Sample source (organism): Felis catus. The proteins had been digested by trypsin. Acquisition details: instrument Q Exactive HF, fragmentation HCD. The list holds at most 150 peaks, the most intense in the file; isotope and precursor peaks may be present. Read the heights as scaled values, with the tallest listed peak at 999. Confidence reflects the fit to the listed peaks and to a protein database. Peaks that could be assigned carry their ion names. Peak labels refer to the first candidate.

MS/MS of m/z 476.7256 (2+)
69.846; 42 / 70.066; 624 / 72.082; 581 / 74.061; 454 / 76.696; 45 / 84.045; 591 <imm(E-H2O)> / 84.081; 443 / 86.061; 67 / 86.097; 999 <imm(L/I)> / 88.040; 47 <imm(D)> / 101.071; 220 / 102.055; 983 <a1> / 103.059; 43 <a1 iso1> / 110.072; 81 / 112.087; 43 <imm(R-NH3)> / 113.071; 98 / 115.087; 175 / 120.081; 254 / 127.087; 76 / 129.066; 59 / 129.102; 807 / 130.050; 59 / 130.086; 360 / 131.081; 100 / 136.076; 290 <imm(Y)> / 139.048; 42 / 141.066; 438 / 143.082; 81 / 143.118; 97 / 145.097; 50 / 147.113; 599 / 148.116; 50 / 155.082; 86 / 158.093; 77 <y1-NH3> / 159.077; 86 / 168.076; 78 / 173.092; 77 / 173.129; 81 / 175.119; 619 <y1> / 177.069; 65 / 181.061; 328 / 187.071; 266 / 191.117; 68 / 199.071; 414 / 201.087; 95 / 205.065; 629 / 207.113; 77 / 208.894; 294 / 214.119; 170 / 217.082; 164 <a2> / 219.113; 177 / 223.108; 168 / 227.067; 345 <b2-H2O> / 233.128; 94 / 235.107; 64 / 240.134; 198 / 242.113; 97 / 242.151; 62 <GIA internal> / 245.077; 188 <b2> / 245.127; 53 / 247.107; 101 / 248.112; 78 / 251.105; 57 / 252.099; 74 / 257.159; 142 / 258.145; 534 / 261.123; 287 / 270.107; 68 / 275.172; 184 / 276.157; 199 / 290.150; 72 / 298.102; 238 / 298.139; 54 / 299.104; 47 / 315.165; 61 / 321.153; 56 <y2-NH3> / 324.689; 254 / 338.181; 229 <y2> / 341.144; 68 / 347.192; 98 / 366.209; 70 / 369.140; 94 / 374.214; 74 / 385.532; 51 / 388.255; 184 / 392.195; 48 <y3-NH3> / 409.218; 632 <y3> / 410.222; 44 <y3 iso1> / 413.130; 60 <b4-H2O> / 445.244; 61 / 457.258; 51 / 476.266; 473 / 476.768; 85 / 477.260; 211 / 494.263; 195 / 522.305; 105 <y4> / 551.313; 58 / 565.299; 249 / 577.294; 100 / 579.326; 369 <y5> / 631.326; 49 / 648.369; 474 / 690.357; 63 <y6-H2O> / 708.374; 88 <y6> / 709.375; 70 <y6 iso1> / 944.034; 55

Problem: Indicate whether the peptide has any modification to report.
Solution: No.

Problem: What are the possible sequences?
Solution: EDEGIAYR (99%)